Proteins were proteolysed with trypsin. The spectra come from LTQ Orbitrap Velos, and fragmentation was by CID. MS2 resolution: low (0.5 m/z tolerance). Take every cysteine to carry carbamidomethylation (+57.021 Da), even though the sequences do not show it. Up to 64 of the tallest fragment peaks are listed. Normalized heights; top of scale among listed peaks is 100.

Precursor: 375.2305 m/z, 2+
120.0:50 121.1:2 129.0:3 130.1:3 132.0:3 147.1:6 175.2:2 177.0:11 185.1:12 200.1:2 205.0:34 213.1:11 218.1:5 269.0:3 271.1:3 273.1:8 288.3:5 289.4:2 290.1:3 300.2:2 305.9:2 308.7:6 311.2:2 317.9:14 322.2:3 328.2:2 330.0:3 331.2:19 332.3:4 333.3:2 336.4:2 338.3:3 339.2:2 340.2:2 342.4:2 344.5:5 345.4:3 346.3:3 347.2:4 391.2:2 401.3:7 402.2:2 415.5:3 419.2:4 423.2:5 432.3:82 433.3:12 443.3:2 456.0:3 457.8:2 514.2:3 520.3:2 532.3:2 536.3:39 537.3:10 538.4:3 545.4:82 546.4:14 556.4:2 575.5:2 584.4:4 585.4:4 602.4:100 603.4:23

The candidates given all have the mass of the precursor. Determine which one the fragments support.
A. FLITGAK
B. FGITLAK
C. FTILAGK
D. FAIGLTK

Select B (FGITLAK). Matched b and y ions: 5 for A, 11 for B, 4 for C and 4 for D.

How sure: 99%
Peak identities: 129.0 (y1-H2O), 130.1 (y1-NH3), 147.1 (y1), 177.0 (a2), 200.1 (y2-H2O), 205.0 (b2), 218.1 (y2), 273.1 (y5^2), 290.1 (a3), 300.2 (b3-H2O), 331.2 (y3), 401.3 (b4-H2O), 402.2 (b4-H2O M+1), 419.2 (b4), 432.3 (y4), 433.3 (y4 M+1), 532.3 (b5), 545.4 (y5), 546.4 (y5 M+1), 584.4 (y6-H2O), 602.4 (y6)